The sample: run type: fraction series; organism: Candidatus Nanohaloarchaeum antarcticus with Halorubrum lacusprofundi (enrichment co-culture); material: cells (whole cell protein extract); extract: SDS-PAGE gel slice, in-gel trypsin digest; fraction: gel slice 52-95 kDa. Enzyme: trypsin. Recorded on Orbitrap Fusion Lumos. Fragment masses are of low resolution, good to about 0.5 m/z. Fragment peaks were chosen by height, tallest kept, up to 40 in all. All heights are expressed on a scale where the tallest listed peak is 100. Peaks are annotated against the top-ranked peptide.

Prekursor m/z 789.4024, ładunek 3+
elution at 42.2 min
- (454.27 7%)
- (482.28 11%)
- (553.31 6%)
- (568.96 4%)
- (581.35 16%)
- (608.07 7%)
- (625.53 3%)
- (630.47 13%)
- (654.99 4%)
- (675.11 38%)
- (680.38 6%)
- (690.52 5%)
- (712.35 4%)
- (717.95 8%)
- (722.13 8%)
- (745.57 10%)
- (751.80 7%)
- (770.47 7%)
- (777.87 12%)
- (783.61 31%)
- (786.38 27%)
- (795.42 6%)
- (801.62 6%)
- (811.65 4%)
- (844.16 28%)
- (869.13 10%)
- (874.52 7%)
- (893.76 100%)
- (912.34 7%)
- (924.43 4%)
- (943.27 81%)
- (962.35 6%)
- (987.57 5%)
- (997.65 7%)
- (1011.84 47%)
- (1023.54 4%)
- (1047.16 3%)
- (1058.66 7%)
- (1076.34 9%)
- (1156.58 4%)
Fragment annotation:
y6 630.47
y7 745.57
y8 874.52
y9 987.57
y10 1058.66
y11^2+ 608.07
y13^2+ 722.13
y14^2+ 786.38
y15^2+ 844.16
y16^2+ 893.76
y17^2+ 943.27
y18^2+ 1011.84
y18^3+ 675.11
y19^2+ 1076.34
b5 482.28
b6 581.35
b7 680.38
b8 795.42
b9 924.43
b10 1023.54
b12^2+ 654.99
b13^2+ 690.52
b15^2+ 811.65
b16^2+ 869.13
b19^2+ 997.65
b20^2+ 1047.16
a6 553.31
y14-18^2+ or y14-17^2+ 777.87
precursor-18^3+ 783.61
Putative peptide: GGTEHVVDEVERAIEDSLGVVR (99%)
Modifications: none
Elemental formula: C99H164N30O37
Intensity explained: 89%
Bonds covered: 16 of 21